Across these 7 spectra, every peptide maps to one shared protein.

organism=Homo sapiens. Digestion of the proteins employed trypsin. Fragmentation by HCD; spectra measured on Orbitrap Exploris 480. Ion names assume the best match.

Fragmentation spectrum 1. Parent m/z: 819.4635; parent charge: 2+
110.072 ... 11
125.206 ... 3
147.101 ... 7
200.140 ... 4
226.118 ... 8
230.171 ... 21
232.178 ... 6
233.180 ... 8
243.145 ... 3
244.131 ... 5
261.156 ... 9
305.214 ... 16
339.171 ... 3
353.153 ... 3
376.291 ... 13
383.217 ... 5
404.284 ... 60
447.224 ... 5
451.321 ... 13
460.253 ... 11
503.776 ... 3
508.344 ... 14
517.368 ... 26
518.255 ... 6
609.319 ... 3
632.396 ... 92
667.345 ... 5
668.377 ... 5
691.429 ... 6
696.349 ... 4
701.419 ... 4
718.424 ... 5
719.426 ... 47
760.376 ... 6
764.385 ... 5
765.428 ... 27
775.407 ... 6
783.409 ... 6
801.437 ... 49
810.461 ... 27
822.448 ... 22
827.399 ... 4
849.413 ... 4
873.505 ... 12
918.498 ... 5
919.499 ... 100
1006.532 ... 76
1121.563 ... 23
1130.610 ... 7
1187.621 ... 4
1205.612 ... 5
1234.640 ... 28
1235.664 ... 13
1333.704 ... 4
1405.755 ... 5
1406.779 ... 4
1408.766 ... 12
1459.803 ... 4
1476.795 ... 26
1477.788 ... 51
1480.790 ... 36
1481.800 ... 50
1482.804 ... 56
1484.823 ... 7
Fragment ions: {"451.32": "y1", "508.34": "y2", "668.38": "y3", "765.43": "y4", "822.45": "y5", "919.50": "y6", "460.25": "y6^2+", "1006.53": "y7", "503.78": "y7^2+", "1121.56": "y8", "1234.64": "y9", "404.28": "b1", "517.37": "b2", "632.40": "b3", "719.43": "b4", "873.51": "b6", "1187.62": "b9", "609.32": "y9-NH3^2+", "701.42": "b4-H2O", "376.29": "a1", "691.43": "a4", "810.46": "precursor-H2O^2+", "339.17": "internal SPGP", "305.21": "cleaved tag", "1235.66": "y9 isotope"}
What it could be:
- (+304.21)-VLDSPGPC(+57.02)GK(+304.21)	confident

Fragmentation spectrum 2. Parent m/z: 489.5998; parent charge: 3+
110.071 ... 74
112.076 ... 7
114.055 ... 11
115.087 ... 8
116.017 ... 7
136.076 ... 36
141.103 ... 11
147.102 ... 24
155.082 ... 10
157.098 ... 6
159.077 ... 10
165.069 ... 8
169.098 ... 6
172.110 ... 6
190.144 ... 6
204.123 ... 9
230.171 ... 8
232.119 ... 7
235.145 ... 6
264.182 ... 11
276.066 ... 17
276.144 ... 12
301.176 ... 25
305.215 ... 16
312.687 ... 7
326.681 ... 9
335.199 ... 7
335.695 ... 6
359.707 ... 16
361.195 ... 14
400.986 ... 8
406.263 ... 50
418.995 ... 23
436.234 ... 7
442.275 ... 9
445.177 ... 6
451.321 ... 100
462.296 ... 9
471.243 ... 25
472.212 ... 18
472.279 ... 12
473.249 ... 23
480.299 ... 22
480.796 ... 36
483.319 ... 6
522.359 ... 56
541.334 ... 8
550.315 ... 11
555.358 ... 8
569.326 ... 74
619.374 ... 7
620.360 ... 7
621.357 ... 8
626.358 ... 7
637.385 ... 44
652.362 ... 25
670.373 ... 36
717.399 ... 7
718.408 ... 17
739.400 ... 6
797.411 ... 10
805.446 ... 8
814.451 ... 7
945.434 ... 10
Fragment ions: {"451.32": "y1", "522.36": "y2", "637.39": "y3", "797.41": "y4", "406.26": "b1", "569.33": "b2", "670.37": "b3", "945.43": "b5", "619.37": "y3-H2O", "620.36": "y3-NH3", "652.36": "b3-H2O", "541.33": "a2", "276.07": "internal C(+57.02)D", "136.08": "imm. Y", "305.22": "cleaved tag"}
What it could be:
- (+304.21)-TYTC(+57.02)DAK(+304.21)	confident

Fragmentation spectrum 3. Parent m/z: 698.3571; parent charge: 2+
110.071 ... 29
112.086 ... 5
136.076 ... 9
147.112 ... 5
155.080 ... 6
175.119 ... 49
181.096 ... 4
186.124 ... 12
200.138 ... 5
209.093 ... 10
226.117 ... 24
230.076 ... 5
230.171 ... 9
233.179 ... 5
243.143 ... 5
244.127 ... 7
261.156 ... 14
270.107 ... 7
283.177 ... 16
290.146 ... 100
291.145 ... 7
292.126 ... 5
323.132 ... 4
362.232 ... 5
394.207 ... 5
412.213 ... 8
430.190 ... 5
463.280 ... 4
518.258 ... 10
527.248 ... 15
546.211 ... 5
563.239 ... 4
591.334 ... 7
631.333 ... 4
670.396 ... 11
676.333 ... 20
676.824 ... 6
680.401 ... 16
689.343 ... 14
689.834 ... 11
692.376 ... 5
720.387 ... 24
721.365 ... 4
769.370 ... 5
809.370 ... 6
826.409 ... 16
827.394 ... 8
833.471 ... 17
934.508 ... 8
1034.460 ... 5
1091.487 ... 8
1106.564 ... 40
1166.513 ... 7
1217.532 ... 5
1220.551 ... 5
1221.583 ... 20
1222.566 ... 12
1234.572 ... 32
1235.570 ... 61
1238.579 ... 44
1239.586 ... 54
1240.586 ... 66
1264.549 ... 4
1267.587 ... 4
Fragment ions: {"175.12": "y1", "290.15": "y2", "563.24": "y5", "676.33": "y6", "1034.46": "y9", "362.23": "b1", "463.28": "b2", "591.33": "b3", "720.39": "b4", "833.47": "b5", "934.51": "b6", "1106.56": "b8", "1221.58": "b9", "546.21": "y5-NH3", "692.38": "a4", "689.34": "precursor-H2O^2+", "689.83": "precursor-NH3^2+", "112.09": "imm. R-NH3", "291.15": "y2 isotope", "1222.57": "b9 isotope"}
What it could be:
- (+304.21)-GTQEITGDDR	confident

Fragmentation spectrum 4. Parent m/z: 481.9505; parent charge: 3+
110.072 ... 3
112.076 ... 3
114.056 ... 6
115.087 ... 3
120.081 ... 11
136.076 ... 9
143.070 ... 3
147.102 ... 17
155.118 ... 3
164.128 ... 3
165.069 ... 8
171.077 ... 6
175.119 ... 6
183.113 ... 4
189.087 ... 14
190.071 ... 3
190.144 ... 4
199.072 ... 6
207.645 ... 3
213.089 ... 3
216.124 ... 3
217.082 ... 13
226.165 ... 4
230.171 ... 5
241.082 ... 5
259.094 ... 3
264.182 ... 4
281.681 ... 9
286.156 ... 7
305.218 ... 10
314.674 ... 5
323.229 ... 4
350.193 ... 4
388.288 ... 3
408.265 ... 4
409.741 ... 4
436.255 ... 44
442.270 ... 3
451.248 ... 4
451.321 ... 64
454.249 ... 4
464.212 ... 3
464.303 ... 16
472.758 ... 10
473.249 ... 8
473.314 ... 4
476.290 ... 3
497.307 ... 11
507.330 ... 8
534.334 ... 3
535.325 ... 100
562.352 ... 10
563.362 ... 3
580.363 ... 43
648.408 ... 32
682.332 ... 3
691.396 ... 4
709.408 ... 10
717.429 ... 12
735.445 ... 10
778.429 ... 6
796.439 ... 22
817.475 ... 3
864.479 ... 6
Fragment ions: {"451.32": "y1", "226.17": "y1^2+", "580.36": "y2", "709.41": "y3", "796.44": "y4", "436.26": "b1", "535.33": "b2", "648.41": "b3", "735.45": "b4", "864.48": "b5", "562.35": "y2-H2O", "281.68": "y2-H2O^2+", "691.40": "y3-H2O", "778.43": "y4-H2O", "717.43": "b4-H2O", "408.27": "a1", "507.33": "a2", "189.09": "internal SE-CO", "199.07": "internal SE-H2O", "217.08": "internal SE", "241.08": "internal EE-H2O", "259.09": "internal EE", "305.22": "cleaved tag", "563.36": "y2-H2O isotope"}
What it could be:
- (+304.21)-MVISEEK(+304.21)	confident

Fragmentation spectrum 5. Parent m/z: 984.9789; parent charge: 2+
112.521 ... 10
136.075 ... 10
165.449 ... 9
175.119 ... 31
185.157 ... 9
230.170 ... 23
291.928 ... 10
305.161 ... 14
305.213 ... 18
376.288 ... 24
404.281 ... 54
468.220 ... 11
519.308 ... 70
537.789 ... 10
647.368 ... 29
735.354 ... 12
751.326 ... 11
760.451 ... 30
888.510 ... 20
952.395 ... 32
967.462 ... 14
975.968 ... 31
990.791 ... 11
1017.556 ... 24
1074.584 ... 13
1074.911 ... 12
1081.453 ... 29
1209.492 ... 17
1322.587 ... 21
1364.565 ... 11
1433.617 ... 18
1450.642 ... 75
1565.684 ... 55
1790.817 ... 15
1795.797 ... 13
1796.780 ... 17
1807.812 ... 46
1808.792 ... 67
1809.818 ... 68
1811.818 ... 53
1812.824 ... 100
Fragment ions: {"175.12": "y1", "735.35": "y5", "952.40": "y7", "1081.45": "y8", "1209.49": "y9", "1322.59": "y10", "1450.64": "y11", "1565.68": "y12", "404.28": "b1", "519.31": "b2", "647.37": "b3", "760.45": "b4", "888.51": "b5", "1017.56": "b6", "1074.58": "b7", "305.16": "y2-NH3", "468.22": "y3-NH3", "1433.62": "y11-NH3", "376.29": "a1", "975.97": "precursor-H2O^2+", "136.08": "imm. Y", "305.21": "cleaved tag"}
What it could be:
- (+304.21)-VDQLQEGC(+57.02)SYYFR	confident

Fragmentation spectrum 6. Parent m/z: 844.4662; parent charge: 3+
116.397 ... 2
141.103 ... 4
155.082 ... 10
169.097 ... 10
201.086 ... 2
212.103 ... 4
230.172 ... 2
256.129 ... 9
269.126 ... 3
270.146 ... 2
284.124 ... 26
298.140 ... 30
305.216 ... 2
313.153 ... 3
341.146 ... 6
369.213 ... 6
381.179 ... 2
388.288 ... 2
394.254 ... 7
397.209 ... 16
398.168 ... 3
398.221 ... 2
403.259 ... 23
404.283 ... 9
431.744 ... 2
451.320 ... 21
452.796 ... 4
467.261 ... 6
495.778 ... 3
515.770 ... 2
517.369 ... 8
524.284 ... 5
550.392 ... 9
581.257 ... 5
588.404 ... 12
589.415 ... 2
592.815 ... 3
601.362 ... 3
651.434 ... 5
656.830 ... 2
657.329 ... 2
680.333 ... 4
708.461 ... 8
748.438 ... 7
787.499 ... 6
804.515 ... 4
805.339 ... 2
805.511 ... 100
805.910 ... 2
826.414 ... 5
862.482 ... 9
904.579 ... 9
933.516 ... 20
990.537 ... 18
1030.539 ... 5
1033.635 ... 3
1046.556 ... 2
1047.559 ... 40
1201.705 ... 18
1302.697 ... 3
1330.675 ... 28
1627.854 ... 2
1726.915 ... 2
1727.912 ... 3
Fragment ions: {"451.32": "y1", "550.39": "y2", "651.43": "y3", "708.46": "y4", "805.51": "y5", "403.26": "y5^2+", "904.58": "y6", "452.80": "y6^2+", "1033.64": "y7", "1201.71": "y9", "601.36": "y9^2+", "404.28": "b1", "517.37": "b2", "588.40": "b3", "748.44": "b4", "862.48": "b5", "933.52": "b6", "990.54": "b7", "1047.56": "b8", "1330.68": "b11", "787.50": "y5-H2O", "394.25": "y5-H2O^2+", "1030.54": "b8-NH3", "1302.70": "a11", "141.10": "internal PA-CO", "155.08": "internal GP", "169.10": "internal PA", "201.09": "internal AE", "212.10": "internal GGP", "256.13": "internal PGT", "269.13": "internal GGPG", "284.12": "internal PGE", "298.14": "internal EPA", "341.15": "internal GPGE", "381.18": "internal PGEP", "397.21": "internal PAEV", "581.26": "internal PGEPAE", "305.22": "cleaved tag", "589.42": "b3 isotope"}
What it could be:
- (+304.21)-VLAC(+57.02)NAGGPGEPAEVPGTVK(+304.21)	confident

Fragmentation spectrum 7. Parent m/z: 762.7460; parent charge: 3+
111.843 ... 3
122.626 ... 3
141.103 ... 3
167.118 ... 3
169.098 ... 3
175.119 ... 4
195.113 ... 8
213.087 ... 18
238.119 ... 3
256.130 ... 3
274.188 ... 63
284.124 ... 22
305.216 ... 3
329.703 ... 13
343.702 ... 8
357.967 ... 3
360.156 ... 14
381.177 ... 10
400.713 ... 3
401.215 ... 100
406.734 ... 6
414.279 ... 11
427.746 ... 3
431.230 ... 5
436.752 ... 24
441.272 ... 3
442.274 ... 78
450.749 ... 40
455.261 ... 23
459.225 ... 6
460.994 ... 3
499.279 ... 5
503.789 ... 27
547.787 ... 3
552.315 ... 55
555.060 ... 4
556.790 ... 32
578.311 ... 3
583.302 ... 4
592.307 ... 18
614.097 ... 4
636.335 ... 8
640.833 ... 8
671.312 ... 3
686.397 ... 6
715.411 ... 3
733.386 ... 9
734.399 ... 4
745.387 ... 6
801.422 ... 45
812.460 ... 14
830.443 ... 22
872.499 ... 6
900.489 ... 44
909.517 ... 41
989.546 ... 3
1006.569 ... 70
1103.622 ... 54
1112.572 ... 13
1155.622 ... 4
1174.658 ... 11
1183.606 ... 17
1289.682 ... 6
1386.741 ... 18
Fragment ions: {"175.12": "y1", "274.19": "y2", "195.11": "y3^2+", "715.41": "y6", "812.46": "y7", "406.73": "y7^2+", "909.52": "y8", "455.26": "y8^2+", "1006.57": "y9", "503.79": "y9^2+", "1103.62": "y10", "552.32": "y10^2+", "1174.66": "y11", "1289.68": "y12", "1386.74": "y13", "442.27": "b1", "686.40": "b3", "343.70": "b3^2+", "801.42": "b4", "401.22": "b4^2+", "900.49": "b5", "450.75": "b5^2+", "499.28": "b6^2+", "1112.57": "b7", "556.79": "b7^2+", "1183.61": "b8", "592.31": "b8^2+", "640.83": "b9^2+", "989.55": "y9-NH3", "636.34": "y12-H2O^2+", "734.40": "y14-H2O^2+", "547.79": "b7-H2O^2+", "583.30": "b8-H2O^2+", "414.28": "a1", "872.50": "a5", "1155.62": "a8", "141.10": "internal AP-CO", "169.10": "internal AP", "213.09": "internal PD", "284.12": "internal PDA", "360.16": "internal PFD", "381.18": "internal PDAP", "459.23": "internal PFDV", "671.31": "internal PFDVPD", "305.22": "cleaved tag"}
What it could be:
- (+304.21)-HPFDVPDAPPPPNIVDVR	confident

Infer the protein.
Titin (TTN, Q8WZ42).